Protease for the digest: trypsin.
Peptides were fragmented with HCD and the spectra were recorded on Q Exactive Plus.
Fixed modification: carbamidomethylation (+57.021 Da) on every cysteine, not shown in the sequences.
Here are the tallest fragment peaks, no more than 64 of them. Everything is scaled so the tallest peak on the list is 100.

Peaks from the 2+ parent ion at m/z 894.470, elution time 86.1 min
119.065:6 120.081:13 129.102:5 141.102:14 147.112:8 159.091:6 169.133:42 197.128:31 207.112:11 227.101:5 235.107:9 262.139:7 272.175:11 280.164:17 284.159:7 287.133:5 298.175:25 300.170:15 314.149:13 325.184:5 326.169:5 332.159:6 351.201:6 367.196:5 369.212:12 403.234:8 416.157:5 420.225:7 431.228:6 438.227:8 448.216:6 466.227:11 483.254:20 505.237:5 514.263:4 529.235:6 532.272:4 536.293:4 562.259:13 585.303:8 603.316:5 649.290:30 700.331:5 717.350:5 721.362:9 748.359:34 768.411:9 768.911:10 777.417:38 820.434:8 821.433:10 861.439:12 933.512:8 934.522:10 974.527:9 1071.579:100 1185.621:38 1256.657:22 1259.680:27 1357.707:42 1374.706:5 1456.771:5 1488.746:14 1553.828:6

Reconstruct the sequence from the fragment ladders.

A neutral mass of 1786.925 Da follows from the precursor at m/z 894.470 with charge 2+.

From the C-terminus, the y series, with water plus one proton (19.018) as its origin:
y1 147.112: +128.094 = K
y2 262.139: +115.027 = D
y3 448.216: +186.077 = W
y4 505.237: +57.021 = G
y5 562.259: +57.022 = G
y6 649.290: +87.031 = S
y7 748.359: +99.069 = V
y8 861.439: +113.080 = L/I
y9 974.527: +113.088 = L/I
y10 1071.579: +97.052 = P
y11 1185.621: +114.042 = N
y12 1256.657: +71.036 = A
y13 1357.707: +101.050 = T
y14 1456.771: +99.064 = V
y15 1553.828: +97.057 = P
The whole peptide (MH+) lies 234.10 above the last y ion, matching possibly A + Y, or F + S, or H + P (order not shown)

b series read N-terminus first; origin at a proton (1.007):
b2 235.107: +234.100 = possibly A + Y, or F + S, or H + P (order not shown)
b3 332.159: +97.052 = P
b4 431.228: +99.069 = V
b5 532.272: +101.044 = T
b6 603.316: +71.044 = A
b7 717.350: +114.034 = N

So far the sequence reads [234.100]PVTANPLLVSGGWDK, with masses in place of the unread parts. Any L could be I.

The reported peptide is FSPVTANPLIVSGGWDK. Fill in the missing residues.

FS weighs 234.100, for the gap of 234.100.
Peptide mass: 1786.925 Da (calculated).

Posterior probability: 99%
Matched peaks: {"147.112": "y1", "262.139": "y2", "448.216": "y3", "505.237": "y4", "562.259": "y5", "649.290": "y6", "748.359": "y7", "861.439": "y8", "974.527": "y9", "1071.579": "y10", "536.293": "y10++", "1185.621": "y11", "1256.657": "y12", "1357.707": "y13", "1456.771": "y14", "1553.828": "y15", "777.417": "y15++", "235.107": "b2", "332.159": "b3", "431.228": "b4", "532.272": "b5", "603.316": "b6", "717.350": "b7", "129.102": "y1-H2O", "768.411": "y15-H2O++", "314.149": "b3-H2O", "514.263": "b5-H2O", "585.303": "b6-H2O", "700.331": "b7-NH3", "207.112": "a2", "403.234": "a4", "169.133": "int PV-CO", "197.128": "int PV", "280.164": "int PVT-H2O", "284.159": "int SPV", "287.133": "int TAN", "298.175": "int PVT", "325.184": "int NPL", "369.212": "int PVTA", "416.157": "int GGWD", "483.254": "int PVTAN", "120.081": "F immonium", "159.091": "W immonium", "768.911": "y15-H2O++ iso1"}